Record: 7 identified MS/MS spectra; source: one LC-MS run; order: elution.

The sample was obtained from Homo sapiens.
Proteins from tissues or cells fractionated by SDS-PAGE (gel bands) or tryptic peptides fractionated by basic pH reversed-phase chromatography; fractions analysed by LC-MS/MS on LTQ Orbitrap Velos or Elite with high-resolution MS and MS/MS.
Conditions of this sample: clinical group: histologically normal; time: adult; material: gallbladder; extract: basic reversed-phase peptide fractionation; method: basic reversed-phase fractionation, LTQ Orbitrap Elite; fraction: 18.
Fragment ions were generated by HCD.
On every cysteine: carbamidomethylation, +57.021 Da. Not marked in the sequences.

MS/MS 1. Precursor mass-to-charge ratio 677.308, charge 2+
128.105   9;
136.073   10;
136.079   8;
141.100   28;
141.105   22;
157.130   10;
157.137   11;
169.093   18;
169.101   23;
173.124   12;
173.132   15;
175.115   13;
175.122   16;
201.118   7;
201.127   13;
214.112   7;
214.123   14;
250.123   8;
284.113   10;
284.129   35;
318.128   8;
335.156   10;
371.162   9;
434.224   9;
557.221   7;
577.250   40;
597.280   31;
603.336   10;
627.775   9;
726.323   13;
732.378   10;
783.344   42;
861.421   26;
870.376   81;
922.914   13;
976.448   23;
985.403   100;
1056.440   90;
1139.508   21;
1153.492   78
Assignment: VTPADSGEYVCR
How sure: high, 99%
Alternatives: none found
Modified residues: only the fixed ones
Protein: Basement membrane-specific heparan sulfate proteoglycan core protein (HSPG2, P98160)
Species: Homo sapiens
Residues whose order the peaks leave open: Y9-R12
Interpreted peaks: 136.07 imm(Y) | 557.22 internal PADSGE | 577.25 y10^2 | 597.28 y4 | 627.78 y11^2 | 726.32 y5 | 783.34 y6 | 870.38 y7 | 985.40 y8 | 1056.44 y9 | 1153.49 y10

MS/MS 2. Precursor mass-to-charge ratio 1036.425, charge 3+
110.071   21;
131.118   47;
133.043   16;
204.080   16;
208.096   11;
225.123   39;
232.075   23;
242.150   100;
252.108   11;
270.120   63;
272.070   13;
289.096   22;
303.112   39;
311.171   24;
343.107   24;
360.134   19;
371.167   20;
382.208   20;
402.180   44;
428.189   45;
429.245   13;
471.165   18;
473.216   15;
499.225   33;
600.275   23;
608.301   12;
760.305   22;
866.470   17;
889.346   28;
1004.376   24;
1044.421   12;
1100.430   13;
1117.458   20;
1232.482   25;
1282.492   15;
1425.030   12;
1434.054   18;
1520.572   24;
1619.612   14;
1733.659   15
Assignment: IQCAAGYEQSEHNVCQDIDECTAGTHN
How sure: high, 99%
Alternatives: none found
Modified residues: only the fixed ones
Protein: EGF-containing fibulin-like extracellular matrix protein 1 (EFEMP1, Q12805)
Species: Homo sapiens
Residues whose order the peaks leave open: I1-Q2, A5-V14, C15-Q16, H26-N27
Interpreted peaks: 110.07 imm(H) | 133.04 imm(C(cam)) | 204.08 internal CA-CO | 225.12 b2-NH3 | 232.08 internal CA | 242.15 b2 | 252.11 y2-H2O | 270.12 y2 | 289.10 internal QC | 303.11 internal CAA | 360.13 internal QCA | 371.17 y3 | 402.18 b3 | 428.19 y4 | 473.22 b4 | 499.23 y5 | 600.28 y6 | 760.31 y7 | 889.35 y8 | 1004.38 y9 | 1100.43 y10-NH3 | 1117.46 y10 | 1232.48 y11 | 1520.57 y13

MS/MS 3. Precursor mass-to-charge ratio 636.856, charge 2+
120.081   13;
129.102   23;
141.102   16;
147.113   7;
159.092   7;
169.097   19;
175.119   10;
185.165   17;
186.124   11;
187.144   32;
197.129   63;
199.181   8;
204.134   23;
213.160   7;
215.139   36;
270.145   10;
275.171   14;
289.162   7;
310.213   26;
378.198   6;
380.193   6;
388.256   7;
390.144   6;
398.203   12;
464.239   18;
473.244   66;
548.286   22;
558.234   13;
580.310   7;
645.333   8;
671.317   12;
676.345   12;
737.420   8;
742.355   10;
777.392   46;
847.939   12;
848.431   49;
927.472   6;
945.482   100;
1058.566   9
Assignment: LTLPATQCLAGK
How sure: high, 99%
Alternatives: none found
Modified residues: only the fixed ones
Protein: Immunoglobulin heavy constant alpha 1 (IGHA1, P01876)
Species: Homo sapiens
Residues whose order the peaks leave open: none
Interpreted peaks: 129.10 y1-H2O | 141.10 internal PA-CO | 147.11 y1 | 169.10 internal PA | 186.12 y2-H2O | 187.14 a2 | 197.13 b2-H2O | 204.13 y2 | 215.14 b2 | 270.15 internal PAT | 275.17 y3 | 310.21 b3-H2O | 380.19 y7-H2O^2 | 388.26 y4 | 390.14 internal TQC | 398.20 internal PATQ | 464.24 y9-H2O^2 | 473.24 y9^2 | 548.29 y5 | 558.23 internal PATQC | 580.31 y11^2 | 671.32 internal PATQCL | 676.35 y6 | 777.39 y7 | 848.43 y8 | 927.47 y9-H2O | 945.48 y9 | 1058.57 y10

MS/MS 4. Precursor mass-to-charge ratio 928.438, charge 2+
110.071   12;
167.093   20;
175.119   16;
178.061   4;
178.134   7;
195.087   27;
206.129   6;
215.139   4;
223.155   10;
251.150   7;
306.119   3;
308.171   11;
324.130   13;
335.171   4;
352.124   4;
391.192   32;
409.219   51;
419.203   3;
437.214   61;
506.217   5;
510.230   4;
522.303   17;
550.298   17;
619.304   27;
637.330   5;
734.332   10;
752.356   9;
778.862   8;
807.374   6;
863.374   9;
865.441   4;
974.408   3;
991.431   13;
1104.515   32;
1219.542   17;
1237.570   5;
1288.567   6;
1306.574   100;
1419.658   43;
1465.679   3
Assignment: LEGHISDLQEDLDSER
How sure: high, 99%
Alternatives: none found
Modified residues: none
Protein: Myosin-11 (MYH11, P35749)
Species: Homo sapiens
Residues whose order the peaks leave open: L1-E2, S14-E15
Interpreted peaks: 110.07 imm(H) | 167.09 internal GH-CO | 175.12 y1 | 195.09 internal GH | 215.14 a2 | 223.16 internal HI-CO | 251.15 internal HI | 306.12 internal EGH-H2O | 308.17 internal GHI | 324.13 internal EGH | 391.19 y3 | 409.22 a4 | 419.20 b4-H2O | 437.21 b4 | 506.22 y4 | 522.30 a5 | 550.30 b5 | 619.30 y5 | 637.33 b6 | 734.33 y6 | 752.36 b7 | 778.86 y13^2 | 807.37 y14^2 | 863.37 y7 | 865.44 b8 | 974.41 y8-NH3 | 991.43 y8 | 1104.52 y9 | 1219.54 y10 | 1237.57 b11 | 1288.57 y11-H2O | 1306.57 y11 | 1419.66 y12 | 1465.68 b13

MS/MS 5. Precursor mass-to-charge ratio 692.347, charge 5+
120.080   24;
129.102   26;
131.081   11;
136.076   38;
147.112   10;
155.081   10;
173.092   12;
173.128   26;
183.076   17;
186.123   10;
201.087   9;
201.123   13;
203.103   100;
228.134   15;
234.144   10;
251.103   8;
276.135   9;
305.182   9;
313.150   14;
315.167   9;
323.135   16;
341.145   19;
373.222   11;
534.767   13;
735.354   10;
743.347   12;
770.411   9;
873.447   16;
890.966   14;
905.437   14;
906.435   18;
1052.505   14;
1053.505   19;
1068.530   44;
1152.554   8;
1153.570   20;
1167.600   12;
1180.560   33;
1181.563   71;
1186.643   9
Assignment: EAGTYSLNVTYGGHQVPGSPFKVPVHDVTDASK
How sure: fairly high, 90%
Alternatives: none found
Modified residues: none
Protein: Filamin-A (FLNA, P21333)
Species: Homo sapiens
Residues whose order the peaks leave open: E1-A2, G3-V16, P17-S19, P20-K22, P24-H26, D27-D30
Interpreted peaks: 120.08 imm(F) | 129.10 y1-H2O | 136.08 imm(Y) | 147.11 y1 | 155.08 internal PG | 173.09 a2 | 173.13 internal SL-CO | 183.08 b2-H2O | 201.09 b2 | 201.12 internal SL | 228.13 internal LN | 234.14 y2 | 251.10 internal YS | 305.18 y3 | 315.17 internal SLN | 341.15 b4-H2O | 373.22 internal PFK | 534.77 y10^2 | 735.35 y7 | 770.41 y14^2 | 890.97 y17^2 | 1068.53 y10 | 1167.60 y11

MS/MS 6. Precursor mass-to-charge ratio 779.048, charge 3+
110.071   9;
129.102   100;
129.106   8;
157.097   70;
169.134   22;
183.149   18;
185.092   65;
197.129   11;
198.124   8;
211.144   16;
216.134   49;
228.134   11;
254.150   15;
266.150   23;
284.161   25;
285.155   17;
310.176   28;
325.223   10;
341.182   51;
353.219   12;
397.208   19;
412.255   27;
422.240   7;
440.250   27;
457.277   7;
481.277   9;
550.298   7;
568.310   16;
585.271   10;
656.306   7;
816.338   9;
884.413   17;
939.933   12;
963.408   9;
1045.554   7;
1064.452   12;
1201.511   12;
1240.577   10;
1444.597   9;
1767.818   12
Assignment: SPVGVQPILNEHTFCAGMSKY
How sure: high, 99%
Alternatives: none found
Modified residues: only the fixed ones
Protein: Haptoglobin (HP, P00738)
Species: Homo sapiens
Residues whose order the peaks leave open: S1-P2, P7-L9, N10-E11, G17-M18, K20-Y21
Interpreted peaks: 110.07 imm(H) | 157.10 a2 | 169.13 internal PV-CO | 183.15 internal PI-CO | 185.09 b2 | 197.13 internal PV | 198.12 internal SK-H2O | 211.14 internal PI | 216.13 internal SK | 228.13 internal VQ | 254.15 internal PVG | 266.15 b3-H2O | 284.16 b3 | 285.16 internal GVQ | 310.18 y2 | 341.18 b4 | 353.22 internal PVGV | 397.21 y3 | 412.26 a5 | 422.24 b5-H2O | 440.25 b5 | 481.28 internal PVGVQ | 550.30 b6-H2O | 568.31 b6 | 585.27 y5 | 656.31 y6 | 816.34 y7 | 884.41 y15^2 | 939.93 y16-NH3^2 | 963.41 y8 | 1064.45 y9 | 1201.51 y10 | 1444.60 y12 | 1767.82 y15

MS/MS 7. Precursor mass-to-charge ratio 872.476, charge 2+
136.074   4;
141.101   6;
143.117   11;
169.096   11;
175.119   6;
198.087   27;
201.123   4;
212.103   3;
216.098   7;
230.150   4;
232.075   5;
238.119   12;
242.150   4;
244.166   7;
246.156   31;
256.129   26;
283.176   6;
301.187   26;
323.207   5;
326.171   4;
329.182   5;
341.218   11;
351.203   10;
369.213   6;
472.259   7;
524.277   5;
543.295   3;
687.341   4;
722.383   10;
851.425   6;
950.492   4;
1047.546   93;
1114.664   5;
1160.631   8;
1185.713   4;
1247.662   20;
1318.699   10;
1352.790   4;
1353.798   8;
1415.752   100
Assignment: ASGIPASLPVEFTIDAR
How sure: fairly high, 90%
Alternatives: none found
Modified residues: none
Protein: Filamin-C (FLNC, Q14315)
Species: Homo sapiens
Residues whose order the peaks leave open: A1-G3, F12-D15
Interpreted peaks: 141.10 internal PA-CO | 169.10 internal PA | 175.12 y1 | 198.09 b3-H2O | 201.12 internal SL | 216.10 b3 | 238.12 internal PAS-H2O | 246.16 y2 | 256.13 internal PAS | 301.19 a4 | 326.17 internal PVE | 329.18 b4 | 369.21 internal IPAS | 524.28 y9^2 | 722.38 y6 | 851.43 y7 | 950.49 y8 | 1047.55 y9 | 1160.63 y10 | 1247.66 y11 | 1318.70 y12 | 1415.75 y13